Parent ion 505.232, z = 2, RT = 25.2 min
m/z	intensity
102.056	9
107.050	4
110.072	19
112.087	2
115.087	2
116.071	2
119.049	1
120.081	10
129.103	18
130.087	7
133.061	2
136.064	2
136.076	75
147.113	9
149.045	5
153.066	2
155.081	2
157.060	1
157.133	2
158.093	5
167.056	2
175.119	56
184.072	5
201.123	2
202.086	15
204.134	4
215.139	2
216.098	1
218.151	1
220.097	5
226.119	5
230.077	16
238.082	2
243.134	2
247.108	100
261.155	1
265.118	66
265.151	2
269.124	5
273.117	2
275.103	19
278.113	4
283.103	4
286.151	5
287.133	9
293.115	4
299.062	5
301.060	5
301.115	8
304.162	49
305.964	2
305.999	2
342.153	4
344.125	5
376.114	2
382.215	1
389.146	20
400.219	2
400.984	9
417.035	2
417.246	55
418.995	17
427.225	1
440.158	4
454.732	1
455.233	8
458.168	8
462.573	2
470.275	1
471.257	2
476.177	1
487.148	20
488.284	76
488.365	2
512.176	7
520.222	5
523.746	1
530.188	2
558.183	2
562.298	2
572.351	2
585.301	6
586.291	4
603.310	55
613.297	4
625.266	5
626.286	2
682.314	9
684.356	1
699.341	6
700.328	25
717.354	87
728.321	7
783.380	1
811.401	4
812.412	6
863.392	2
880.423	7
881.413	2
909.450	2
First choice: EYNDALER
Conf.: confident
Molecular formula: C42H64N12O17 | Calculated mass: 1008.4512 Da | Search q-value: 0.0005 | From protein: Proline iminopeptidase (pip, Q184M8) | Precursor neutral mass: 1008.449 Da | Order taken from the database: none
Annotated peaks:
m/z 175.119: y1
m/z 304.162: y2
m/z 417.246: y3
m/z 488.284: y4
m/z 603.310: y5
m/z 717.354: y6
m/z 880.423: y7
m/z 293.115: b2
m/z 158.093: y1-NH3
m/z 286.151: y2-H2O
m/z 287.133: y2-NH3
m/z 400.219: y3-NH3
m/z 470.275: y4-H2O
m/z 471.257: y4-NH3
m/z 585.301: y5-H2O
m/z 699.341: y6-H2O
m/z 700.328: y6-NH3
m/z 863.392: y7-NH3
m/z 275.103: b2-H2O
m/z 389.146: b3-H2O
m/z 102.056: a1
m/z 265.118: a2
m/z 215.139: internal-LE-CO
m/z 230.077: internal-ND
m/z 243.134: internal-LE
m/z 278.113: internal-YN
m/z 301.115: internal-NDA
m/z 112.087: immonium R-NH3
m/z 136.076: immonium Y

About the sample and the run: The sample is from Clostridioides difficile 630. The sample: strain: 630; material: spores; extract: total spore proteins, urea 8 M. Proteins were subjected to digestion with trypsin. Fragment spectra were generated by HCD and measured on Q Exactive HF.